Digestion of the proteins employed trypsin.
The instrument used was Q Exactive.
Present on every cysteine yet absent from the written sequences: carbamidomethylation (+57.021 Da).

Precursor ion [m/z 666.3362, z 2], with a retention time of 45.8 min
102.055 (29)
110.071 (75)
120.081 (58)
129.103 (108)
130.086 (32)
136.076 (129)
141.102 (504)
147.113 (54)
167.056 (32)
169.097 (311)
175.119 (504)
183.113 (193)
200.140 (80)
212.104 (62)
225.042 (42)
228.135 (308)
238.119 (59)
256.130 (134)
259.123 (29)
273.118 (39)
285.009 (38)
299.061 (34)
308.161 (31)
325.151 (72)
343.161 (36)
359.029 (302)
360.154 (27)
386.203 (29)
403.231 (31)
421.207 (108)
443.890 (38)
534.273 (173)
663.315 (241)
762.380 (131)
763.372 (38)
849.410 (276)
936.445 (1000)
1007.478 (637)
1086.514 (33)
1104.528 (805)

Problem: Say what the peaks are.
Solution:
175.12,y1
403.23,y3
534.27,y4
663.32,y5
762.38,y6
849.41,y7
936.45,y8
1007.48,y9
1104.53,y10
228.14,b2
273.12,y2-NH3
386.20,y3-NH3
1086.51,y10-H2O
308.16,b3-NH3
200.14,a2
141.10,int PA-CO
169.10,int PA
212.10,int NP
238.12,int PAS-H2O
256.13,int PAS
343.16,int PASS
102.06,immonium E

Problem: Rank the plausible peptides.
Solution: INPASSVEMIDR
Confidence in the match: confident

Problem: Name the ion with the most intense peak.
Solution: What appears at m/z 936.445 is y8, namely the last 8 residues (SSVEMIDR), charge 1+.

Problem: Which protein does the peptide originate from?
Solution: Ig-like domain-containing protein (TPHV1_120073, A0A0B7GQT3, Treponema phagedenis), residues 321 to 332.